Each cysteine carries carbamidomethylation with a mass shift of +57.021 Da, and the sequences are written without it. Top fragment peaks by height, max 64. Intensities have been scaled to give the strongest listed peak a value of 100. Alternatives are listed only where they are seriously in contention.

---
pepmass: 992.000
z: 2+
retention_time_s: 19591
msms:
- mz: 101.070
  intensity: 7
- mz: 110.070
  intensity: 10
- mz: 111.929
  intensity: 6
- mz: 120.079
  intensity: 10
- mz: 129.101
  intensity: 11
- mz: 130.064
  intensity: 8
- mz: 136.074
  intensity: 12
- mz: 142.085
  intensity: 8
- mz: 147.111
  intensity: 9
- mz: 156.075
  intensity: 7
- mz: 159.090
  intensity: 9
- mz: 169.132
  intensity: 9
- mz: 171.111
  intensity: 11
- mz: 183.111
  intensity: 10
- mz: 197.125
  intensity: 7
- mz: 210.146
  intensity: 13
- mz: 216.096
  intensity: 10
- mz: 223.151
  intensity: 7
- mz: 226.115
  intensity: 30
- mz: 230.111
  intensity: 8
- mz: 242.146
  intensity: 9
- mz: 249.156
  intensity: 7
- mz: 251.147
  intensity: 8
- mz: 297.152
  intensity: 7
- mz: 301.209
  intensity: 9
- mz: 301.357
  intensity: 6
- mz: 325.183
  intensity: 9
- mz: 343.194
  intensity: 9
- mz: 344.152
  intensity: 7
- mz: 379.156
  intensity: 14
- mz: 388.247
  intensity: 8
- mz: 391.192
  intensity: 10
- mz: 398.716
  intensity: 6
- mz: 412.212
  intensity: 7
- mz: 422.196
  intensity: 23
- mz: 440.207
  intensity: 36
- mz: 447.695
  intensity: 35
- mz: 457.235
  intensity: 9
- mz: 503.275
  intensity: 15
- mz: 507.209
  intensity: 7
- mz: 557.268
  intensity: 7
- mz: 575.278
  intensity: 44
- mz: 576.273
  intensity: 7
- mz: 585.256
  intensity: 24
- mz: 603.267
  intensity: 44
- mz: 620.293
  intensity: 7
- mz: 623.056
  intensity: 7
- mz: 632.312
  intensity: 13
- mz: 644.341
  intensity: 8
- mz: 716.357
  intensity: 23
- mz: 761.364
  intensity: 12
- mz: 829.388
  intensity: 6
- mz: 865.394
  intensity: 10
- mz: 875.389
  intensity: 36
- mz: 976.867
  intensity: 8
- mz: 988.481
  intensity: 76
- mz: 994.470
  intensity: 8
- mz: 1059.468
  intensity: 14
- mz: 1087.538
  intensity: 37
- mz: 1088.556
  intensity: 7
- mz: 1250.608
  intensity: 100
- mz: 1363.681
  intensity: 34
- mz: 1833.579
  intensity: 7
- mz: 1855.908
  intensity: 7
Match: LGATNYIYVLNEEDLQK
Conf.: secure
Molecular formula: C89H139N21O30 | Monoisotopic mass: 1981.9997 Da | Matched intensity: 57% | Bond coverage: 14 of 16 | Protein: Hepatocyte growth factor receptor (MET, P08581) | Location: 64-80 | Protein's organism: Homo sapiens | Residues whose order the peaks leave open: L1-G2, L15-Q16
Fragment ions:
* 1250.608 = y10
* 988.481 = y8
* 603.267 = b6-NH3
* 1087.538 = y9
* 875.389 = y7
* 440.207 = b5-NH3
* 1363.681 = y11
* 716.357 = b7-NH3
* 503.275 = y4
* 379.156 = internal TNY
* 632.312 = y5
* 761.364 = y6
* 136.074 = immonium Y
* 171.111 = b2
* 129.101 = y1-H2O
* 391.192 = internal NYI
* 147.111 = y1
* 242.146 = b3
* 325.183 = b4-H2O
* 343.194 = b4
* 457.235 = b5
* 230.111 = internal GAT
* 388.247 = y3
* 620.293 = b6
* 101.070 = immonium Q
* 344.152 = internal GATN

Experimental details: The sample was prepared from Homo sapiens. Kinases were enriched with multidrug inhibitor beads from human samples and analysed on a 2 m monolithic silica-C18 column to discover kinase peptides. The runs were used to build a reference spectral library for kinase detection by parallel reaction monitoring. The sample: extract: multidrug inhibitor bead kinase enrichment; method: 2 m monolithic silica-C18 column, Q Exactive. Fragmented by HCD.